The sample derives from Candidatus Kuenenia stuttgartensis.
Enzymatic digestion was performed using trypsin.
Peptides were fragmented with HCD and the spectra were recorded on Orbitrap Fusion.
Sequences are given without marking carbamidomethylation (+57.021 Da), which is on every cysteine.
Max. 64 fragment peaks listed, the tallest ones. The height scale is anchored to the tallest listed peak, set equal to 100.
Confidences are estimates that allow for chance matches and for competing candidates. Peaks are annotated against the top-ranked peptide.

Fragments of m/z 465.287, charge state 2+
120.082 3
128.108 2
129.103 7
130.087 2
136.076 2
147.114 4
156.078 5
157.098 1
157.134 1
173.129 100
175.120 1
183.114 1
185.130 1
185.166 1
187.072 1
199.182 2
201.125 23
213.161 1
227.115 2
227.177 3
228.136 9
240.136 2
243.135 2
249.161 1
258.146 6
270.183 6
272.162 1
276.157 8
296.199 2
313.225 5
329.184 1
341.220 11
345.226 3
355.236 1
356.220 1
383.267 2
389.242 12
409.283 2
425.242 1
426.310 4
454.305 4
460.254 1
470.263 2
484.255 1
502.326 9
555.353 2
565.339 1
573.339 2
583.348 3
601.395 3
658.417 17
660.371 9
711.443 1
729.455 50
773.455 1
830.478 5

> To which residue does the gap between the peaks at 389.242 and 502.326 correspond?
The difference is 113.084, which corresponds to leucine or isoleucine (L/I), residue mass 113.084.

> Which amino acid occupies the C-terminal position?
Lysine, written K.

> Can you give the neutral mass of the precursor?
First m/z − 1.00728, then × 2: 928.559 Da.

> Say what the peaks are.
129.103: y1-H2O | 130.087: y1-NH3 | 147.114: y1 | 157.098: int GV | 157.134: int LA-CO | 173.129: a2 | 183.114: b2-H2O | 185.130: int LA | 185.166: int VL-CO | 199.182: int LL-CO | 201.125: b2 | 213.161: int VL | 227.177: int LL | 228.136: int AGV | 243.135: int LE | 258.146: y2-H2O | 270.183: int GVL | 272.162: b3 | 276.157: y2 | 329.184: b4 | 341.220: int LAGV | 356.220: int LLE | 383.267: int GVLL | 389.242: y3 | 502.326: y4 | 601.395: y5 | 658.417: y6 | 711.443: y7-H2O | 729.455: y7

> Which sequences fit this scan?
- SLAGVLLEK (0.99)

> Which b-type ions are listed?
b2, b3 and b4.